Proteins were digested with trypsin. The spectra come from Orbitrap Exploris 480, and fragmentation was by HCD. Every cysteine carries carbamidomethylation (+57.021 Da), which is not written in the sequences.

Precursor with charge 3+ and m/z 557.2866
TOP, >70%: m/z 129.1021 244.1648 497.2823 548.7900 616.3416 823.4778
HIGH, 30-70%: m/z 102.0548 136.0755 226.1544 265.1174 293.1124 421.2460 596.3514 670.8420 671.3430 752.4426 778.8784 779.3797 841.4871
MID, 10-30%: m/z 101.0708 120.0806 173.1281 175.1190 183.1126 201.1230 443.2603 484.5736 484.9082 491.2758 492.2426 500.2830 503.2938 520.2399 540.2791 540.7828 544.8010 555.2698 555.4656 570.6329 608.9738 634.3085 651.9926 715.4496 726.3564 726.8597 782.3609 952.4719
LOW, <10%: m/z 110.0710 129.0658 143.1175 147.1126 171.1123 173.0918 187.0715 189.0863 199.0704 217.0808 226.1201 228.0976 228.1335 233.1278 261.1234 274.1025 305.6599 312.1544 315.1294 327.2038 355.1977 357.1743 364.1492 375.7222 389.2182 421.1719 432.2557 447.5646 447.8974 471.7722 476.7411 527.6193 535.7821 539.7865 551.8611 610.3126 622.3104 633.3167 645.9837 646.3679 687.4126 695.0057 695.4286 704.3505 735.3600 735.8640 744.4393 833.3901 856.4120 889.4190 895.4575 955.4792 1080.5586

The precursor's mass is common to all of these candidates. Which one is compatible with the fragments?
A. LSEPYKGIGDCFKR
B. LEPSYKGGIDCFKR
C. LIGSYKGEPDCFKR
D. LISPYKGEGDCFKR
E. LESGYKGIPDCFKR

Best fit: A
Totals of matched b and y ions: 13 for A, 10 for B, 4 for C, 5 for D and 6 for E.

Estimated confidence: 90%
Assigned peaks: 102.0548 -> imm. E, 120.0806 -> imm. F, 136.0755 -> imm. Y, 173.1281 -> a2, 175.1190 -> y1, 183.1126 -> b2-H2O, 201.1230 -> b2, 228.1335 -> internal GIG, 305.6599 -> y4(2+), 312.1544 -> b3-H2O, 389.2182 -> internal PYK, 447.5646 -> y11(3+), 447.8974 -> y11(3+) iso1, 476.7411 -> y8(2+), 540.7828 -> y9(2+), 610.3126 -> y4, 616.3416 -> internal PYKGIG, 622.3104 -> y10(2+), 670.8420 -> y11(2+), 671.3430 -> y11(2+) iso1, 726.3564 -> y12-H2O(2+), 726.8597 -> y12-H2O(2+) iso1, 735.3600 -> y12(2+), 735.8640 -> y12(2+) iso1, 778.8784 -> y13(2+), 779.3797 -> y13(2+) iso1, 782.3609 -> y6, 952.4719 -> y8, 1080.5586 -> y9